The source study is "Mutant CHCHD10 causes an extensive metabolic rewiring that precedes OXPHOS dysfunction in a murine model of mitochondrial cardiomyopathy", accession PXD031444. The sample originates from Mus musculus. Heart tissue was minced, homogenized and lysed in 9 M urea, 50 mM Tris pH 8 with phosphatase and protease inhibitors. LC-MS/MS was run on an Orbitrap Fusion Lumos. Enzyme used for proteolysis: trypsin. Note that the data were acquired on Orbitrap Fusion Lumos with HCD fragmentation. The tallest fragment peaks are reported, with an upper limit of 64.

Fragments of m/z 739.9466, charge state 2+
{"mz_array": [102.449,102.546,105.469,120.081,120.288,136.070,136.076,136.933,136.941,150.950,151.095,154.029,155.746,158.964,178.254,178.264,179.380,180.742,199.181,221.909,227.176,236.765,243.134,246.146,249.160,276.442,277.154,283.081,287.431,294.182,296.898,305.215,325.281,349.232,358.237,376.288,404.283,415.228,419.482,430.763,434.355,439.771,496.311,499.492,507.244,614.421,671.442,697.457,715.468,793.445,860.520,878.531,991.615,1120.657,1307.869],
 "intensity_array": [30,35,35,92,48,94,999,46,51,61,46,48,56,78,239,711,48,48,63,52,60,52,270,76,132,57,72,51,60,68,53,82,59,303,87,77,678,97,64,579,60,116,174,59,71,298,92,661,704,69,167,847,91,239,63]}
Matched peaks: y2 = 246.146; b1 = 404.283; b3 = 614.421; b4 = 715.468; b5 = 878.531; b6 = 991.615; b7 = 1120.657; b4-H2O = 697.457; b5-H2O = 860.520; a1 = 376.288; internal-LL-CO = 199.181; internal-LL = 227.176; internal-LE = 243.134; internal-YL-CO = 249.160; internal-YL = 277.154; internal-TYLE = 507.244; imm(Y) = 136.076; cleaved tag = 305.215
ID: (tmtpro)-VPITYLELLN
Posterior probability: 0.99
Mods: a TMTpro tag on the N-terminus
Molecular formula: C64[13C]7H116N12[15N]2O19
Theoretical neutral mass: 1477.8717 Da
Explained intensity: 58%
Bonds covered: 7 of 9
Taxon: Mus musculus
Precursor neutral mass: 1477.879 Da
Order not fixed by the main ion series: P2-I3, L9-N10